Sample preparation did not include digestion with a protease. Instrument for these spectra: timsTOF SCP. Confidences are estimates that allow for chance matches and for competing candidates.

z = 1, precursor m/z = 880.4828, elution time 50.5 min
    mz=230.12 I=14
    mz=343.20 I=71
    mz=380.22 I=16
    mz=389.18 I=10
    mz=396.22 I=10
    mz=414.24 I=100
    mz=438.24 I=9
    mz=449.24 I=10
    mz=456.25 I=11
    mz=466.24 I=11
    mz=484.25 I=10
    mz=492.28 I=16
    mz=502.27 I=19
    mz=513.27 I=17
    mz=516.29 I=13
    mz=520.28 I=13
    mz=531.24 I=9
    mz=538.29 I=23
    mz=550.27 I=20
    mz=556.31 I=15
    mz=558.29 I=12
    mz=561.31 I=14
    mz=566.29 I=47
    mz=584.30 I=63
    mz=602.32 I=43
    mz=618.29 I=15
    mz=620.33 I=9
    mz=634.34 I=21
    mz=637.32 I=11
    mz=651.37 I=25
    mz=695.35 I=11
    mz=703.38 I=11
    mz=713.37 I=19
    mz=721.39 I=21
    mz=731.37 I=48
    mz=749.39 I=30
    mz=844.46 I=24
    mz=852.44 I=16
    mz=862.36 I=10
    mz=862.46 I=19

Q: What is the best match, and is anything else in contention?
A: TQIASTFI 99%

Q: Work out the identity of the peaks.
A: 414.24 = b4+, 343.20 = b3+, 584.30 = b6-H2O+, 731.37 = b7-H2O+, 602.32 = b6+, 749.39 = b7+, 651.37 = y6+, 538.29 = y5+, 721.39 = a7+, 862.46 = p-H2O+, 380.22 = y3+, 230.12 = b2+, 520.28 = y5-H2O+, 484.25 = b5-NH3+, 449.24 = y4-H2O+, 396.22 = b4-H2O+